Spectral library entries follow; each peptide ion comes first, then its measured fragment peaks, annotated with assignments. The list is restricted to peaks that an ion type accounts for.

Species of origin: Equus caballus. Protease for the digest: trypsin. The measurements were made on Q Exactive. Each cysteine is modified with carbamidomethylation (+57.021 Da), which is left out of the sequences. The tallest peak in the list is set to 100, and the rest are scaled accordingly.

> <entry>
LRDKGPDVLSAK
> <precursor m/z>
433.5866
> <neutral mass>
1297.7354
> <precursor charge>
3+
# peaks
127.0867	10 "b2-NH3++"
129.1024	100 "y1-H2O"
130.0864	66 "y1-NH3"
147.1128	57 "y1"
200.1396	7 "y2-H2O"
201.1235	11 "y2-NH3"
218.1499	11 "y2"
253.1658	13 "b2-NH3"
276.6662	7 "b5-H2O++"
305.1821	20 "y3"
365.2106	10 "y7++"
382.7058	12 "b7-H2O++"
385.2184	7 "b3"
391.7112	22 "b7++"
418.2655	16 "y4"
441.2457	9 "b8++"
513.3143	15 "b4"
542.3414	7 "a5"
570.3372	13 "b5"
632.3643	12 "y6"
782.4136	11 "b7"
//
ID confidence: 0.99